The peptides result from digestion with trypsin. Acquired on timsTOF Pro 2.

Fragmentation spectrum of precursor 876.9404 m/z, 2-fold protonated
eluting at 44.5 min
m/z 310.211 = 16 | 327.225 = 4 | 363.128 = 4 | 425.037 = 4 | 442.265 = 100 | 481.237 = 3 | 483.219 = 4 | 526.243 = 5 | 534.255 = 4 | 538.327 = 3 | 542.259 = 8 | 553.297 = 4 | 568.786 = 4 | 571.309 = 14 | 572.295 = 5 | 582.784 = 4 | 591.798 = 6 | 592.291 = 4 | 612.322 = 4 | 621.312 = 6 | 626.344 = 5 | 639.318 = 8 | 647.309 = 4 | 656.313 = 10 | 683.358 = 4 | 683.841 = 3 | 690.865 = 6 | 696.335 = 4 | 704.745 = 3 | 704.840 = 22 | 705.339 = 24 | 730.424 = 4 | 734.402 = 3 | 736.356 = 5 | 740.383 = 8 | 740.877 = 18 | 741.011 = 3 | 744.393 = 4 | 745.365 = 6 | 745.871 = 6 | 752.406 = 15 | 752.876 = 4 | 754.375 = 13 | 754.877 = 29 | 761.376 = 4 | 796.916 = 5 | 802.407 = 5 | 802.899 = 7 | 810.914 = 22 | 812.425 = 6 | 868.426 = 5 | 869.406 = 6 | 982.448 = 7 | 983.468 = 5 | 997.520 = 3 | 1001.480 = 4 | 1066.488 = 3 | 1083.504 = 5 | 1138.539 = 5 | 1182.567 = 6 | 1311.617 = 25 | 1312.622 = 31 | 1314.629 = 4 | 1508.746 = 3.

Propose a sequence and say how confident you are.
WTHTLLDDTVEPVLN, almost certain, 99%

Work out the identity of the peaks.
442.265 y4, 571.309 y5, 1001.480 y9, 526.243 b4, 639.318 b5, 752.406 b6, 982.448 b8, 1083.504 b9, 542.259 b9^2, 1182.567 b10, 591.798 b10^2, 1311.617 b11, 656.313 b11^2, 704.840 b12^2, 754.375 b13^2, 810.914 b14^2, 553.297 y5-18, 983.468 y9-18, 621.312 b5-18, 734.402 b6-18, 582.784 b10-18^2, 647.309 b11-18^2, 745.365 b13-18^2, 868.426 p-17^2, 310.211 PVL internal, 705.339 b12^2 isotope, 745.871 b13-18^2 isotope, 1312.622 b11 isotope

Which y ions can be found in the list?
y4, y5 and y9.

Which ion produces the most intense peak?
Peak m/z 442.265 -> y4: the last 4 residues (PVLN), charge 1+.

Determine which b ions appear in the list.
b4, b5, b6, b8, b9, b10, b11, b12, b13 and b14.